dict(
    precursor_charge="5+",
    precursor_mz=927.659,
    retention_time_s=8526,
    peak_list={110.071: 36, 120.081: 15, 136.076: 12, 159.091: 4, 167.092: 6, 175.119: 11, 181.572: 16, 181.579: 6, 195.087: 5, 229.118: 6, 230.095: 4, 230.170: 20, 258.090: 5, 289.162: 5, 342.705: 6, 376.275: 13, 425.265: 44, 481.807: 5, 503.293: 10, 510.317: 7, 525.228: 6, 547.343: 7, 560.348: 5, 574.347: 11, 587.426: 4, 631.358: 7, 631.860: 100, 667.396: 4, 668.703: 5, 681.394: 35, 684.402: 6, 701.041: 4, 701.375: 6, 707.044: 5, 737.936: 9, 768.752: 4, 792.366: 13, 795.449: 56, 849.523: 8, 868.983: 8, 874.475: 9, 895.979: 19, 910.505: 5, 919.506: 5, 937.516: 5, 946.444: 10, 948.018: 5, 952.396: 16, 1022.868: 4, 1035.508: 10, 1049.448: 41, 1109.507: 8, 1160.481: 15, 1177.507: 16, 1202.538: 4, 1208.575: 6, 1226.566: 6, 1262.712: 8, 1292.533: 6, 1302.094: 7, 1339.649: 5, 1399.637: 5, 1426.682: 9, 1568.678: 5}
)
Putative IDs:
1. (tmt)-K(tmt)FDLGQDVIDFTGHSLALYRTDDYLDQPC(cam)C(cam)ETINR - very high
PTMs: a TMT 6/10/11-plex tag on the N-terminus, a TMT 6/10/11-plex tag on K1, carbamidomethylation on C29 and carbamidomethylation on C30 | Monoisotopic mass: 4633.2623 Da | Bonds covered: 23 of 34 | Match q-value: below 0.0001 | Taxon: Mus musculus | Neutral mass: 4633.259 Da | Order taken from the database: F2-D3, L16-D23, Y24-L25, C30-E31, T32-I33
Fragment ions:
110.071  immonium H
120.081  immonium F
136.076  immonium Y
167.092  int GH-CO
175.119  y1
195.087  int GH
229.118  int DL
230.095  int PC(cam)-CO
230.170  whole tag
258.090  int PC(cam)
289.162  y2
425.265  b3++
481.807  b4++
503.293  y4
510.317  b5++
525.228  y8++
574.347  b6++
587.426  b1
631.860  b7++
681.394  b8++
707.044  b15+++
737.936  b9++
792.366  y6
795.449  b10++
849.523  b3
868.983  b11++
910.505  b12-H2O++
919.506  b12++
948.018  b13++
952.396  y7
1022.868  b23+++
1049.448  y8
1160.481  y9-NH3
1177.507  y9
1262.712  b7
1292.533  y10
1302.094  y21++
1568.678  y12

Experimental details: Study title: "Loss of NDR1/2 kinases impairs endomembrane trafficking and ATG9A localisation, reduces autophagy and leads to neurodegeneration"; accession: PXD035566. The origin of the sample is Mus musculus. Sample details: strain: C57BL/6J background; material: hippocampus; time: postnatal day 20; extract: total proteome (phospho-enrichment flow-through), high-pH reversed-phase fraction; tmt mix: 5 control and 5 Ndr1/2 double knockout hippocampi; fraction: high-pH fraction 4. Proteins were cut into peptides with trypsin. Precursors were fragmented using HCD; instrument: Orbitrap Eclipse.